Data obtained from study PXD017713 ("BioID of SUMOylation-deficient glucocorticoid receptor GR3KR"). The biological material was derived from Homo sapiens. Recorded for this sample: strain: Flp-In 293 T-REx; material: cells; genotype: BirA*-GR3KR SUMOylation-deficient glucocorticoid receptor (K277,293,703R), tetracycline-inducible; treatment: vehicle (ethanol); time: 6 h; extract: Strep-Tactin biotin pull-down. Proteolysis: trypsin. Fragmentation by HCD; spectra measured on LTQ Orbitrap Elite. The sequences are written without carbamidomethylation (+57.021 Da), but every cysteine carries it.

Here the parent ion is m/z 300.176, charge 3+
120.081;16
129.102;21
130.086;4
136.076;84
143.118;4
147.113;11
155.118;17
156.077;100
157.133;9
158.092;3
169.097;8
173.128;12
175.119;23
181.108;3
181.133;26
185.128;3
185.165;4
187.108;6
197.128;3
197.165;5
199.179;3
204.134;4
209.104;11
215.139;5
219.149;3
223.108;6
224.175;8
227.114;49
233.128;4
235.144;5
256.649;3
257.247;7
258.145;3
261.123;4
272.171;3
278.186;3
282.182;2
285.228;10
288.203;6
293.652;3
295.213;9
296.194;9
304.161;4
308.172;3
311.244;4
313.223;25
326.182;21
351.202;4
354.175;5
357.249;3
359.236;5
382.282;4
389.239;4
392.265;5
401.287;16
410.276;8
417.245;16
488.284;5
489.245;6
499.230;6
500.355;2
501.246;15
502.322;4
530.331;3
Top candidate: KIAPYVAH
How sure: very high
Modifications: none | Chemical formula: C43H67N11O10 | Calculated mass: 897.5072 Da | Bonds covered: 5 of 7 | Protein match: Pyruvate carboxylase, mitochondrial (PC, P11498) | Residues: 589-596 | Peptide ends: one end was not made by the enzyme | Order not shown by the fragments: K1-A3
Annotated peaks:
156.077: y1
227.114: y2
326.182: y3
489.245: y4
293.652: y5++
313.223: b3
410.276: b4
209.104: y2-H2O
308.172: y3-H2O
224.175: b2-H2O
295.213: b3-H2O
296.194: b3-NH3
392.265: b4-H2O
197.128: b4-NH3++
285.228: a3
382.282: a4
157.133: internal IA-CO
169.097: internal AP
185.128: internal IA
233.128: internal PY-CO
261.123: internal PY
282.182: internal IAP
136.076: immonium Y